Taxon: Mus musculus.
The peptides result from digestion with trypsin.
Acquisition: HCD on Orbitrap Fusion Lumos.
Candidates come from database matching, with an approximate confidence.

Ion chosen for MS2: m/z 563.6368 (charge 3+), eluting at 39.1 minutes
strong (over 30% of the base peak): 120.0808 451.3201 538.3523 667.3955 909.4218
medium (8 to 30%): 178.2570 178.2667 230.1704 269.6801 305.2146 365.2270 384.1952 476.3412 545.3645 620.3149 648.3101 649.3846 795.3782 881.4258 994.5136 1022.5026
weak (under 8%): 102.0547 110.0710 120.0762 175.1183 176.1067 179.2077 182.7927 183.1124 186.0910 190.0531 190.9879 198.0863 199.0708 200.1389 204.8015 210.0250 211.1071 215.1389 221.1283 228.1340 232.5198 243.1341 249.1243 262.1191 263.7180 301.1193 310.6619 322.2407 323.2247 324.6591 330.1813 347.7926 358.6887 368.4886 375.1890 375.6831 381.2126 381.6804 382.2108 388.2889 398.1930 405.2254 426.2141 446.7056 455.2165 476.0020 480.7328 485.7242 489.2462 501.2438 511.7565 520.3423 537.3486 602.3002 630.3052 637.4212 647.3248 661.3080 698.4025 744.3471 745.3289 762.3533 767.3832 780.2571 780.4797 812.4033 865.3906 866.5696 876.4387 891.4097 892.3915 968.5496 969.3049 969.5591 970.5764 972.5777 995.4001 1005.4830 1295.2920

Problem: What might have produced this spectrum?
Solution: FTRNEFNLESK(tmtpro)
Certainty: 0.99

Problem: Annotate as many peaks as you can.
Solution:
ion	m/z
imm. E	102.05
imm. F	120.08
int(NL-CO)	200.14
int(LE-CO)	215.14
a2+	221.13
int(NL)	228.13
int(LE)	243.13
b2+	249.12
int(FN)	262.12
y2++	269.68
whole tag	305.21
b5++	324.66
b6++	398.19
b3+	405.23
b7-NH3++	446.71
y1+	451.32
b7++	455.22
int(TRNE)	501.24
b8++	511.76
y2-H2O+	520.34
y2+	538.35
a5+	620.31
b5-H2O+	630.31
b5+	648.31
y3-H2O+	649.38
y3+	667.40
a6+	767.38
y4+	780.48
b6+	795.38
a7+	881.43
b7-H2O+	891.41
b7-NH3+	892.39
b7+	909.42
a8+	994.51
b8-NH3+	1005.48
b8+	1022.50

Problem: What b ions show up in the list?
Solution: b2, b3, b5, b6, b7 and b8.

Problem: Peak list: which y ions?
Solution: y1, y2, y3 and y4.

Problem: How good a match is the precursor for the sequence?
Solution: The calculated m/z comes out at 563.6358, for an error of +1.9 ppm.